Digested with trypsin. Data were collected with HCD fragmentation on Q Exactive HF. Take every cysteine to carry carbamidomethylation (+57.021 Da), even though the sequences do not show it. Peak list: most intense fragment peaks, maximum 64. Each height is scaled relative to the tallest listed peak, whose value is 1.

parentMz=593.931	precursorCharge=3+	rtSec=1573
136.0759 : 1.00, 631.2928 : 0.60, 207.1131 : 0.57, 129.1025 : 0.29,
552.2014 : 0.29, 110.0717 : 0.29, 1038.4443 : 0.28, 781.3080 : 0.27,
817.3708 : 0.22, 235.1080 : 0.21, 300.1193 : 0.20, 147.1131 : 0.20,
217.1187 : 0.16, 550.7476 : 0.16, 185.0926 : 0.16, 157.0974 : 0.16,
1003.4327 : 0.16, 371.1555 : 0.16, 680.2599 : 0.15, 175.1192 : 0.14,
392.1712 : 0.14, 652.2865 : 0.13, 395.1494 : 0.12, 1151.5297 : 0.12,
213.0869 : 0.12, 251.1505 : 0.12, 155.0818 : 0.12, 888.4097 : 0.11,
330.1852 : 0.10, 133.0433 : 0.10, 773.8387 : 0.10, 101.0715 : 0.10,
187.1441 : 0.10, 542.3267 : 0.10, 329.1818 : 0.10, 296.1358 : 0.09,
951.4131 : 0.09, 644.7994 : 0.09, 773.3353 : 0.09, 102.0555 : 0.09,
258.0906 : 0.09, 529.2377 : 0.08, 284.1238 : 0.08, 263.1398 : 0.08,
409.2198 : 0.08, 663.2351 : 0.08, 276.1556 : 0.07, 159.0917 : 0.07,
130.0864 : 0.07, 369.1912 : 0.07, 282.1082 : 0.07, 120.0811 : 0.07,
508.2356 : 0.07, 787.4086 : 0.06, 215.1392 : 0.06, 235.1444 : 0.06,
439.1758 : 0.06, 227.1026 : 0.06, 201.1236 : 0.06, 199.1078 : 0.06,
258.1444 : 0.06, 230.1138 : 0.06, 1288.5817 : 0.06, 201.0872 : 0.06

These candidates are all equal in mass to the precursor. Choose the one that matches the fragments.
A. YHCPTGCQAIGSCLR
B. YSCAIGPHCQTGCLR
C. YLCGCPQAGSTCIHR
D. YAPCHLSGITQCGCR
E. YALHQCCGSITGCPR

D fits best. Count of matched b and y ions: 1 for A, 2 for B, 1 for C, 12 for D and 3 for E.

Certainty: 0.99
Labelled peaks: 175.1192 is y1; 392.1712 is y3; 552.2014 is y4; 680.2599 is y5; 781.3080 is y6; 951.4131 is y8; 1038.4443 is y9; 1151.5297 is y10; 1288.5817 is y11; 644.7994 is y11²⁺; 773.3353 is y13²⁺; 235.1080 is b2; 663.2351 is y5-NH3; 207.1131 is a2; 187.1441 is int IT-CO; 201.1236 is int LS; 215.1392 is int IT; 230.1138 is int TQ; 251.1505 is int HL; 258.0906 is int PC; 258.1444 is int LSG; 395.1494 is int PCH; 508.2356 is int PCHL; 652.2865 is int PCHLSG; 101.0715 is imm. Q; 110.0717 is imm. H; 133.0433 is imm. C(cam); 136.0759 is imm. Y; 773.8387 is y13²⁺+i